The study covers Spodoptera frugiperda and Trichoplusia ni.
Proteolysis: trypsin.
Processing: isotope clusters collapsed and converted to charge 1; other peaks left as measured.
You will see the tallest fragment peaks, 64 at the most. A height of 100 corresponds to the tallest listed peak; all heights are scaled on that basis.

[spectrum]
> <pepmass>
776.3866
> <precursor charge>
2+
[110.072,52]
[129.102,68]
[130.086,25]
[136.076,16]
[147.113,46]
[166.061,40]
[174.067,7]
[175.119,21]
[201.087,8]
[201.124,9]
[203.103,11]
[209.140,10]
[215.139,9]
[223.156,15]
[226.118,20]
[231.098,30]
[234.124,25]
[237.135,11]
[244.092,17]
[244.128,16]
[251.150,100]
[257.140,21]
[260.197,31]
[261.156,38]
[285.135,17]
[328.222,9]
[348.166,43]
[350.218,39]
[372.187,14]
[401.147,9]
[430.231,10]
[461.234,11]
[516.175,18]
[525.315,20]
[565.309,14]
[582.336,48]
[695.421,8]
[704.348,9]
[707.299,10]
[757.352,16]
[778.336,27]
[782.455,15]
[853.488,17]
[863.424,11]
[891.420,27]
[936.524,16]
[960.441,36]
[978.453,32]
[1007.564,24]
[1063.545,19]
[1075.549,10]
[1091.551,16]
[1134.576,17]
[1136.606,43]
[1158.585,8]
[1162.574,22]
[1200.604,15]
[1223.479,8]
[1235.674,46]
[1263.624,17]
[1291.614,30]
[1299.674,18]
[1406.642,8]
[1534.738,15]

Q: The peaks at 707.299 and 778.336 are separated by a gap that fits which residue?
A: A residue mass of 71.037, that of alanine (A), matches the observed gap of 71.037.

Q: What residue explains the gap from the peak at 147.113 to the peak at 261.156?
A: The separation is 114.043, consistent with asparagine (N) at residue mass 114.043.

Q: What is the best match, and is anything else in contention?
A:
1. REEEYAISLAENK, probability 0.99

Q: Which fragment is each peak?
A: 129.102 -> y1-H2O | 130.086 -> y1-NH3 | 136.076 -> imm Y | 147.113 -> y1 | 244.128 -> y2-NH3 | 261.156 -> y2 | 372.187 -> y3-H2O | 461.234 -> y4 | 707.299 -> b5 | 778.336 -> b6 | 863.424 -> a7 | 891.420 -> b7 | 960.441 -> b8-H2O | 978.453 -> b8 | 1134.576 -> a10 | 1162.574 -> b10 | 1263.624 -> a11 | 1291.614 -> b11

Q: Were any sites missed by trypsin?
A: 1, namely after R1.

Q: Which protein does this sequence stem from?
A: Golgin subfamily A member 4 (LOC118262310, A0A9R0EEZ8, Spodoptera frugiperda), residues 419 to 431; it is shared, with other genes numbering 3.

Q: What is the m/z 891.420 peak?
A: What appears at m/z 891.420 is b7, namely the first 7 residues (REEEYAI), charge 1+.